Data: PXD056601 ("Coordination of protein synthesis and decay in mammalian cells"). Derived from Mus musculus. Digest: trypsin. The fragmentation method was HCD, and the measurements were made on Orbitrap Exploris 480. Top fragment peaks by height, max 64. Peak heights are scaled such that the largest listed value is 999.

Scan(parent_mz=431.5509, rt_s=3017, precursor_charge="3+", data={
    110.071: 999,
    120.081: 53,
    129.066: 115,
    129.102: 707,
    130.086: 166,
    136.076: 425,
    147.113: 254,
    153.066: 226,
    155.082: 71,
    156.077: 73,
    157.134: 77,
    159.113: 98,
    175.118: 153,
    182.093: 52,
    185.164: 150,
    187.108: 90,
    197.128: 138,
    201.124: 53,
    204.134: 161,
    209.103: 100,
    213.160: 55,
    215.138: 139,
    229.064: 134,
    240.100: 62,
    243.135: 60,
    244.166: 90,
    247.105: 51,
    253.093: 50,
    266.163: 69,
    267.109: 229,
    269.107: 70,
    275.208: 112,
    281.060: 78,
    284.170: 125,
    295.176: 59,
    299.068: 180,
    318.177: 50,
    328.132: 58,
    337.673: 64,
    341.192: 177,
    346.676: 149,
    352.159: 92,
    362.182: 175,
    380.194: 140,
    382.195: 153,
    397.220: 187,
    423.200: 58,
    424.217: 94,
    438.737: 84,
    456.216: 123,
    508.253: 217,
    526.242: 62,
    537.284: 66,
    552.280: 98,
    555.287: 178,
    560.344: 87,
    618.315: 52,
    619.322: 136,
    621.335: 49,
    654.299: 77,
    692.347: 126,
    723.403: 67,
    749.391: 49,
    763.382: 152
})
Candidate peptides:
1. HELQLEQMHK (99%)
Calculated monoisotopic mass: 1291.6343 Da; Explained intensity: 37%; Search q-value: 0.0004; Precursor neutral mass: 1291.631 Da; Residues the ladder does not order: H1-E2, E6-M8
Fragment ions: 110.071 is imm(H) | 129.102 is y1-H2O | 130.086 is y1-NH3 | 147.113 is y1 | 266.163 is y2-H2O | 267.109 is b2 | 284.170 is y2 | 362.182 is b3-H2O | 380.194 is b3 | 508.253 is b4 | 526.242 is y4-NH3 | 621.335 is b5 | 654.299 is y5-H2O